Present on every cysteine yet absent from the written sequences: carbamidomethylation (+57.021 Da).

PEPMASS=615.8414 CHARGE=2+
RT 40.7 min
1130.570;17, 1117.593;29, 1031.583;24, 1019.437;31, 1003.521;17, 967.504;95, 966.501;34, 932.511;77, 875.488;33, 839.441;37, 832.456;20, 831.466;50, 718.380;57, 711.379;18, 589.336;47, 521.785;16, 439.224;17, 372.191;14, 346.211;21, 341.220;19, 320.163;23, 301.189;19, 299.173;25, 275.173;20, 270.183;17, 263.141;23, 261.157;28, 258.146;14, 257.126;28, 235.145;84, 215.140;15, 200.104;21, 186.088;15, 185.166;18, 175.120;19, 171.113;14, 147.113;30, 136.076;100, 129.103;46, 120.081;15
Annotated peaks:
147.11: y1 +K
261.16: y2 +N
589.34: y5 +SLQ
718.38: y6 +E
831.47: y7 +L
932.51: y8 +T
1117.59: y10 +GQ
171.11: b2 +LG
299.17: b3 +Q
129.10: y1-H2O
372.19: y3-NH3
521.79: y9-H2O^2
711.38: b7-H2O
Top candidate: LGQTLESLQNK
Probability: 0.99
Other possibilities: nothing close
Molecular formula: C52H91N15O19
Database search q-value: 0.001
Order not shown by the fragments: S7-Q9

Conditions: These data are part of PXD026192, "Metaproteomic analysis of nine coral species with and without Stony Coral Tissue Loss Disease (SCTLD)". Sample conditions: organism: Diploria labyrinthiformis; material: coral nubbin (tissue with skeleton). The protease used was trypsin. Instrument = Orbitrap Fusion Lumos.